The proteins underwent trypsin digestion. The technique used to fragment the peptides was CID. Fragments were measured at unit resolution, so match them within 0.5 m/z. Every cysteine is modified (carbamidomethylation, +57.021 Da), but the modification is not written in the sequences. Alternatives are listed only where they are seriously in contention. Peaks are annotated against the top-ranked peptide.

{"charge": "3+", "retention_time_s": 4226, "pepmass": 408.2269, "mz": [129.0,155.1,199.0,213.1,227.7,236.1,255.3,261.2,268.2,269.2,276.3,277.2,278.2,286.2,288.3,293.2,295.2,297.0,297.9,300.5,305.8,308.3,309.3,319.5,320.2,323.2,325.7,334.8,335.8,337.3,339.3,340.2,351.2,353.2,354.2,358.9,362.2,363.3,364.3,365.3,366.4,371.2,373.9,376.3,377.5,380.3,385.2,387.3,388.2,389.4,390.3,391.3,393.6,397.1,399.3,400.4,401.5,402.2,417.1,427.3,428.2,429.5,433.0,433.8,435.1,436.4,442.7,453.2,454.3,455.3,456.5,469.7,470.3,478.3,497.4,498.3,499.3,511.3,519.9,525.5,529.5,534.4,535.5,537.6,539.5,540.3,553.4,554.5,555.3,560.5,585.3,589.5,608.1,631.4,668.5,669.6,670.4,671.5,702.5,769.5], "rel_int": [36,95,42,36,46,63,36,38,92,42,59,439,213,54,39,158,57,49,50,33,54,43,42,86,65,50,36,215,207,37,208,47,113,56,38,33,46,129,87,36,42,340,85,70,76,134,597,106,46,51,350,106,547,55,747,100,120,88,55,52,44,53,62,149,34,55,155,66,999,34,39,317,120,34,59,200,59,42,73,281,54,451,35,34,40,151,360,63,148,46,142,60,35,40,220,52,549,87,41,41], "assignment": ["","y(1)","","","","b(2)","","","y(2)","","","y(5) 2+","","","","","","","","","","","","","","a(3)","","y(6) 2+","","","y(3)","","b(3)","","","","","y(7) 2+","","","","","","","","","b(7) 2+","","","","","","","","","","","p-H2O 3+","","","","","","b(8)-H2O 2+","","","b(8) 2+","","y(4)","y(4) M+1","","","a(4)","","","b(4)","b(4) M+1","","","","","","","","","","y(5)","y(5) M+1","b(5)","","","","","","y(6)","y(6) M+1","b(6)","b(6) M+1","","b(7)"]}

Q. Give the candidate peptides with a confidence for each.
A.
- K[Label:13C(6)15N(2)]VDFGDVDALK[Label:13C(6)15N(2)] (0.99)

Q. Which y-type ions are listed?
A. y1, y2, y3, y4, y5, y6 and y7.

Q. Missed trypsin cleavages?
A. No.

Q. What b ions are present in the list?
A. b2, b3, b4, b5, b6, b7 and b8.